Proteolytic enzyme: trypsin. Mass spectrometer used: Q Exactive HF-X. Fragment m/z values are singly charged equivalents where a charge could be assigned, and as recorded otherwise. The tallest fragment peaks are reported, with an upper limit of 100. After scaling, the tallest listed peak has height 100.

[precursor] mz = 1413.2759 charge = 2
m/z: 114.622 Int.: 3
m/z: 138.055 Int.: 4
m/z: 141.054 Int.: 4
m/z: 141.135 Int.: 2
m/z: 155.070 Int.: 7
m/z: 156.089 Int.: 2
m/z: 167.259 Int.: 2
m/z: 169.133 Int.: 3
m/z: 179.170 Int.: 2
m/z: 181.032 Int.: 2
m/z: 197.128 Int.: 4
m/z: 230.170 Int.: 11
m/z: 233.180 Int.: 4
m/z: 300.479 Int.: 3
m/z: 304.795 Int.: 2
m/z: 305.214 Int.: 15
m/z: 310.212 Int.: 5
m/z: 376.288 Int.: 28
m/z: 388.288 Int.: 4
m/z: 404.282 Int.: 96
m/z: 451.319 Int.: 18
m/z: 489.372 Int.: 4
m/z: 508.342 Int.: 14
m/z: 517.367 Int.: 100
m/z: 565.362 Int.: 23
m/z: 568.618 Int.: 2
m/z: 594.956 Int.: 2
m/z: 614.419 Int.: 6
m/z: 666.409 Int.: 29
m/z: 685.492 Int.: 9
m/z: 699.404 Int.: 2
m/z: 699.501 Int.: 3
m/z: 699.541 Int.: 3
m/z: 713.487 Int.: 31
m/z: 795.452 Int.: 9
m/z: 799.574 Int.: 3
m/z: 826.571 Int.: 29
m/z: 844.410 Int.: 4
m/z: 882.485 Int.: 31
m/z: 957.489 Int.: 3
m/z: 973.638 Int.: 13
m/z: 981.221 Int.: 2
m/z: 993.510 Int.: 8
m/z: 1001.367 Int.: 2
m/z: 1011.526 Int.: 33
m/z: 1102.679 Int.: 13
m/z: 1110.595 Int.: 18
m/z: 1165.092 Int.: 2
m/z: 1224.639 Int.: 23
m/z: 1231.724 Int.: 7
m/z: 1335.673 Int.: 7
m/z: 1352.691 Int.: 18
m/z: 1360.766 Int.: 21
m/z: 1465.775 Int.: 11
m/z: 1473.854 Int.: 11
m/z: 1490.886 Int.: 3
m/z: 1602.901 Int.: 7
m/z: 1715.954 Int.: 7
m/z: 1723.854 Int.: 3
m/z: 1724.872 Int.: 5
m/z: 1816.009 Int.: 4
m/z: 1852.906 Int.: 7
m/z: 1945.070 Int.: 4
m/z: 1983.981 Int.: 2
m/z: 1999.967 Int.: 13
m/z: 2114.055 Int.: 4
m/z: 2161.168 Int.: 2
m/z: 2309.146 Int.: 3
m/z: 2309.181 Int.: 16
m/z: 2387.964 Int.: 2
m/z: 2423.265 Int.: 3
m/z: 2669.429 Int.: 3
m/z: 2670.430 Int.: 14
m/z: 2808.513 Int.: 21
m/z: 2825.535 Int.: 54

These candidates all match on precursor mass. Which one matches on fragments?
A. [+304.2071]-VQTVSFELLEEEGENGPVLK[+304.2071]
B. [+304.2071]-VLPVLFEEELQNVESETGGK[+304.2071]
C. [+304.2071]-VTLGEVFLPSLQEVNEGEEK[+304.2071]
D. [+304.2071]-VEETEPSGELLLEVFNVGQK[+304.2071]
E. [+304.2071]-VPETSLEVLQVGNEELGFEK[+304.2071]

The answer is B. How many b and y ions does each candidate match? 2 for A, 26 for B, 3 for C, 2 for D and 2 for E.

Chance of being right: 0.99
Assignments:
  451.319 y1
  508.342 y2
  565.362 y3
  666.409 y4
  795.452 y5
  882.485 y6
  1011.526 y7
  1110.595 y8
  1224.639 y9
  1352.691 y10
  1465.775 y11
  1723.854 y13
  1852.906 y14
  1999.967 y15
  2309.181 y18
  404.282 b1
  517.367 b2
  614.419 b3
  713.487 b4
  826.571 b5
  973.638 b6
  1102.679 b7
  1231.724 b8
  1360.766 b9
  1473.854 b10
  1715.954 b12
  993.510 y7-H2O
  1335.673 y10-NH3
  376.288 a1
  489.372 a2
  685.492 a4
  2825.535 precursor
  169.133 int PV-CO
  197.128 int PV
  310.212 int LPV
  305.214 tag ion
  1724.872 y13 isotope